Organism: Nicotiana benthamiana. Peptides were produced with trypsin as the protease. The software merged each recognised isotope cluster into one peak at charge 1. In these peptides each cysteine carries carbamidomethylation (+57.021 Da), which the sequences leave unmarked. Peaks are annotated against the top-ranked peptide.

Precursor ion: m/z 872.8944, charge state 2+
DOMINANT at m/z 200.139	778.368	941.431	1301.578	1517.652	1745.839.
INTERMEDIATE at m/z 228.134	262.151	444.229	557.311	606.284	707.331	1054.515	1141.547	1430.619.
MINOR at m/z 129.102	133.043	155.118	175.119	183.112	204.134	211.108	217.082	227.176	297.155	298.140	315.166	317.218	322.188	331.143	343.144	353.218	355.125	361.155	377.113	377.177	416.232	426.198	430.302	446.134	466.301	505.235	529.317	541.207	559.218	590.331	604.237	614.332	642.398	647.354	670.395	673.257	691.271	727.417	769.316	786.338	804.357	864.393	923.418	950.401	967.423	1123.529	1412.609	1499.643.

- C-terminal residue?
  Arginine, symbol R.

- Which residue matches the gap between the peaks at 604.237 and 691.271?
  Delta = 87.034; match: serine (S) (residue mass 87.032).

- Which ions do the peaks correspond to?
  immonium C(cam) = 133.04, y1 = 175.12, a2 = 200.14, b2-NH3 = 211.11, internal SE = 217.08, b2 = 228.13, y2 = 262.15, b3-H2O = 297.16, b3-NH3 = 298.14, b3 = 315.17, internal CSL-H2O = 343.14, internal CSL = 361.16, internal SEC = 377.11, y3 = 377.18, b4-H2O = 426.20, y4 = 505.24, b5 = 604.24, y5 = 606.28, b6-H2O = 673.26, b6 = 691.27, y6 = 707.33, y7 = 778.37, b7-H2O = 786.34, b7 = 804.36, y8-H2O = 923.42, y8 = 941.43, b8 = 967.42, y9 = 1054.52, y10-H2O = 1123.53, y10 = 1141.55, y11 = 1301.58, y12-H2O = 1412.61, y12 = 1430.62, y13-H2O = 1499.64, y13 = 1517.65

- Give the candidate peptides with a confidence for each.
  1) NLSECSLYATTQDSR - 99%

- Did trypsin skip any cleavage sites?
  Missed sites: 0.

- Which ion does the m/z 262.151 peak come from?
  The signal at m/z 262.151 is annotated y2: the last 2 residues (SR), charge 1+.

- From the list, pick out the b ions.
  b2, b3, b5, b6, b7 and b8.